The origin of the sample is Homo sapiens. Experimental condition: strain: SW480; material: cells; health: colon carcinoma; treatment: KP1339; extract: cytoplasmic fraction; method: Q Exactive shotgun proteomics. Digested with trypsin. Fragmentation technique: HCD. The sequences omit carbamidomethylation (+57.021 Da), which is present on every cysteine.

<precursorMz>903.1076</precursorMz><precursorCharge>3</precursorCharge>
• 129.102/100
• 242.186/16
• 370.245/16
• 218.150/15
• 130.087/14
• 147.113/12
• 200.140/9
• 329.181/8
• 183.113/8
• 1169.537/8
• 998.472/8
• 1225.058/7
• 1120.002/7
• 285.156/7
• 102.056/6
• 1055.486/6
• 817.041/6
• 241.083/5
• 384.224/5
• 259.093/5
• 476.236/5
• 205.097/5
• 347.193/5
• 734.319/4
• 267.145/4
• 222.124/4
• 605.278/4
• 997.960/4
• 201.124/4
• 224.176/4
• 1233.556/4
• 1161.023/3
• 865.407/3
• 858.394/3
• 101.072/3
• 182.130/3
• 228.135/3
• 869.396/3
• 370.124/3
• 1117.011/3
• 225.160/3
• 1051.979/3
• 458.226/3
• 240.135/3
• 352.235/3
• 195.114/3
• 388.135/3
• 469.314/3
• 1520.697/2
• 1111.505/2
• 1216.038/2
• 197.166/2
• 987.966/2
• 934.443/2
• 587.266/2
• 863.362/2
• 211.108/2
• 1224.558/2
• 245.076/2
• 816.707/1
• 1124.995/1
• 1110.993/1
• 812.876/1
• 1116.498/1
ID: LKQVEDEKNSFREQLEEEEEAK, 99%
Mods: none; Chemical formula: C114H183N31O45; Cleavages seen: 14 of 21; Neutral mass: 2706.301 Da
Explained peaks: 101.07 (Imm-Q) | 102.06 (Imm-E) | 129.10 (y1-H2O) | 130.09 (y1-NH3) | 147.11 (y1) | 200.14 (y2-H2O) | 201.12 (y2-NH3) | 218.15 (y2) | 224.18 (b2-H2O) | 225.16 (b2-NH3) | 228.14 (internal-QV) | 241.08 (internal-EE-H2O) | 242.19 (b2) | 245.08 (internal-ED) | 259.09 (internal-EE) | 329.18 (y3-H2O) | 347.19 (y3) | 352.24 (b3-H2O) | 370.12 (internal-EEE-H2O) | 370.25 (b3) | 388.14 (internal-EEE) | 458.23 (y4-H2O) | 469.31 (b4) | 476.24 (y4) | 587.27 (y5-H2O) | 605.28 (y5) | 734.32 (y6) | 863.36 (y7) | 865.41 (y21(3+)) | 869.40 (y14(2+)) | 1055.49 (y17(2+)) | 1110.99 (y18-H2O(2+)) | 1120.00 (y18(2+)) | 1161.02 (y19-NH3(2+)) | 1169.54 (y19(2+)) | 1224.56 (y20-H2O(2+)) | 1225.06 (y20-NH3(2+)) | 1233.56 (y10)